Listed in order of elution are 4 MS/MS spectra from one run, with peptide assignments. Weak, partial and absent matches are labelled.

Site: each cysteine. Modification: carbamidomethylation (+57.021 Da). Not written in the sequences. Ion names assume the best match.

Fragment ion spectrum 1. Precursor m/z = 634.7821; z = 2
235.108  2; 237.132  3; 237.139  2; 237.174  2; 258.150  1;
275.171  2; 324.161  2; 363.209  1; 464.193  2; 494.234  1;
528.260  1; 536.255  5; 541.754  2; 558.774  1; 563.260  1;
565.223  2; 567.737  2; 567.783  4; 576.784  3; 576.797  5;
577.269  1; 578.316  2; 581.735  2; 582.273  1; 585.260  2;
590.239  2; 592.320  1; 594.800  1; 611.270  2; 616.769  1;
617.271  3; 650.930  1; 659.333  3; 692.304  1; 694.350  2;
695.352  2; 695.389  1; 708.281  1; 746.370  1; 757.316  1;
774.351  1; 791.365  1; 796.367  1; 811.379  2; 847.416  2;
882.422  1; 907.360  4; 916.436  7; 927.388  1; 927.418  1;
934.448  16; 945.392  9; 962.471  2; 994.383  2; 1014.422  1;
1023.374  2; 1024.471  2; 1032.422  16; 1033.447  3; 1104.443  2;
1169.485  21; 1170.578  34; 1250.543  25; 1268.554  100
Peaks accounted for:
* 237.132 = b2
* 258.150 = y2-NH3
* 275.171 = y2
* 324.161 = b3
* 464.193 = y8-H2O^2
* 494.234 = b5-H2O
* 536.255 = y10-H3PO4^2
* 659.333 = y6-H3PO4
* 694.350 = b7-H3PO4
* 746.370 = y7-H3PO4
* 757.316 = y6
* 847.416 = y8-H3PO4
* 907.360 = b8
* 927.388 = y8-H2O
* 934.448 = y9-H3PO4
* 945.392 = y8
* 994.383 = b9
* 1014.422 = y9-H2O
* 1024.471 = b10-H3PO4
* 1032.422 = y9
* 1104.443 = b10-H2O
* 1169.485 = y10
* 1268.554 = p
Ranked matches:
1) VHSTSS[+79.9663]LDSQK (confidence 85%)
2) VHSTS[+79.9663]SLDSQK (confidence 10%)
Modifications: phosphorylation on S6 | Calculated mass: 1267.5446 Da | Bonds covered: 6 of 10 | Source protein: Spatacsin (SPG11, Q96JI7) | Organism: Homo sapiens | Residues whose order the peaks leave open: T4-S5, S6-D8, Q10-K11

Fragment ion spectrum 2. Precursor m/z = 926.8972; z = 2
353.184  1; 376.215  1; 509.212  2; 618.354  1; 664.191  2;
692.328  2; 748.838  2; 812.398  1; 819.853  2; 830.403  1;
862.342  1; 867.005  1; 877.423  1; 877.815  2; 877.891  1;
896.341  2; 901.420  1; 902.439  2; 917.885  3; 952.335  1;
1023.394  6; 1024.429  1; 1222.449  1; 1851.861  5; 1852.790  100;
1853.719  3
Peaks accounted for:
* 376.215 = y3
* 812.398 = y7-H2O
* 830.403 = y7
* 877.891 = p-H3PO4^2
* 901.420 = y8
* 917.885 = p-H2O^2
* 1023.394 = b8
* 1852.790 = p
Ranked matches:
1) S[+79.9663]QYHDLQAPDNQQTK (confidence 30%)
2) SQY[+79.9663]HDLQAPDNQQTK (confidence 25%)
3) something else (confidence 45%)

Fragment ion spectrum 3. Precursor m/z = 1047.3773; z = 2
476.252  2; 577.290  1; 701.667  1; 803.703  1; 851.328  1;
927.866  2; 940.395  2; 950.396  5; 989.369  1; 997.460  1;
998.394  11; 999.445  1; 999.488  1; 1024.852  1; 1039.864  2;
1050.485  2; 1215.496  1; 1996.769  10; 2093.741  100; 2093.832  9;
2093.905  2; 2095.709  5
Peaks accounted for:
* 476.252 = y4
* 577.290 = y5
* 998.394 = p-H3PO4^2
* 1215.496 = y10
* 2093.741 = p
Ranked matches:
1) KS[+79.9663]S[+79.9663]ADTEFSDECTTAER (confidence 20%)
2) KS[+79.9663]SADT[+79.9663]EFSDECTTAER (confidence 15%)
3) KSS[+79.9663]ADT[+79.9663]EFSDECTTAER (confidence 15%)
4) something else (confidence 50%)

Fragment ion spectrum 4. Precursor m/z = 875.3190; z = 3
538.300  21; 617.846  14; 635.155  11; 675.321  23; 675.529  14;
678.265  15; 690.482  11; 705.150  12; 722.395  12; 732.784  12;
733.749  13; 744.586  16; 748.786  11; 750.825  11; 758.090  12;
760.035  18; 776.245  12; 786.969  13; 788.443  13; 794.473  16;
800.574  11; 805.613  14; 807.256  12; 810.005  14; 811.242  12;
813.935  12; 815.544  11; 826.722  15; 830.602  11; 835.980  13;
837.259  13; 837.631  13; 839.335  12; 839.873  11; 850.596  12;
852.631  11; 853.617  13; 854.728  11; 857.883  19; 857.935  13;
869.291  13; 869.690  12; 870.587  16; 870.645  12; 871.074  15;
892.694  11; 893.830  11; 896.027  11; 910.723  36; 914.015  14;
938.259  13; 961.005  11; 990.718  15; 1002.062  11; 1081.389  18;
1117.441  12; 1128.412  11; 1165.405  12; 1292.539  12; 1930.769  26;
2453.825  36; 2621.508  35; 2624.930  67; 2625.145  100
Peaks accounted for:
* 538.300 = y4
* 675.321 = b7-H2O
* 1081.389 = y8
* 2453.825 = y20
Ranked matches:
1) AVSGYQSHDDS[+79.9663]SDNSECS[+79.9663]FPFK (confidence 10%)
2) AVSGY[+79.9663]QSHDDSSDNSECS[+79.9663]FPFK (confidence 5%)
3) AVSGYQS[+79.9663]HDDSSDNSECS[+79.9663]FPFK (confidence 5%)
4) AVSGYQSHDDSS[+79.9663]DNSECS[+79.9663]FPFK (confidence 5%)
5) something else (confidence 75%)

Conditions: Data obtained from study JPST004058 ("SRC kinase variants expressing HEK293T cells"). The sample was prepared from Homo sapiens. Conditions of this sample: strain: HEK293T; material: cell lysate; extract: TiO2 phosphopeptide enrichment. The proteins had been digested by trypsin.